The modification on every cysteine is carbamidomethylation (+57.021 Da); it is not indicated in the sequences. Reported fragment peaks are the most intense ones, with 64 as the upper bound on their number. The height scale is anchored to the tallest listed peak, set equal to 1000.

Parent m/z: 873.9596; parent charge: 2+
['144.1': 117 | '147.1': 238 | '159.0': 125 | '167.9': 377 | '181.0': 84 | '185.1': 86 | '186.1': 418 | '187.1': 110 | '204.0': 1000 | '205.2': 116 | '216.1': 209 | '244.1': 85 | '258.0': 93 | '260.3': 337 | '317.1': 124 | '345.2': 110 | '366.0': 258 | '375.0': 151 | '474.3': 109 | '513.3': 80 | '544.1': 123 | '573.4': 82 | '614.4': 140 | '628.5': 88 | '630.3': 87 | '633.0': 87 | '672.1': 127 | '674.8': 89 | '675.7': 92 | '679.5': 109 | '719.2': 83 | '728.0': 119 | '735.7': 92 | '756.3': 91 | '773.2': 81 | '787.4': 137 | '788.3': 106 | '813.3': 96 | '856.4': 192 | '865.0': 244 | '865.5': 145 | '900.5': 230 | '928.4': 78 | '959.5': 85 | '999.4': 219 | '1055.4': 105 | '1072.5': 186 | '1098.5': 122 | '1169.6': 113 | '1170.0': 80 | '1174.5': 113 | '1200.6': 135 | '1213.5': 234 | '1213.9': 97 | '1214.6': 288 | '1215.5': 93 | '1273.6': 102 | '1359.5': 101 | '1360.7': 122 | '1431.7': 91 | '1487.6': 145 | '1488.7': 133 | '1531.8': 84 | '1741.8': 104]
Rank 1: SKTTEQLQEEVVDLK 0.99
Molecular formula: C74H127N19O29 | Mass error: -0.0 ppm | Bonds covered: 10 of 14 | Measured neutral mass: 1745.905 Da | Order not shown by the fragments: S1-K2, T4-E5, Q8-E10
Fragment ions:
* 147.1 = y1
* 260.3 = y2
* 375.0 = y3
* 474.3 = y4
* 573.4 = y5
* 959.5 = y8
* 1072.5 = y9
* 1200.6 = y10
* 1531.8 = y13
* 216.1 = b2
* 317.1 = b3
* 1174.5 = b10
* 1273.6 = b11
* 1487.6 = b13
* 865.0 = parent-H2O++
* 1488.7 = b13 isotope

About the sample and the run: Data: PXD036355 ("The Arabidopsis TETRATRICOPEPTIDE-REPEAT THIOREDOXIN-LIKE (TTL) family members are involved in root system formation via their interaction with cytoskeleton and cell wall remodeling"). The sample under study is from Arabidopsis thaliana. Sample details: material: seedlings (2-week-old); extract: anti-GFP immunoprecipitate. Protein digestion was performed with trypsin. Instrument used: Orbitrap Fusion. Expect fragment mass errors of up to 0.5 m/z.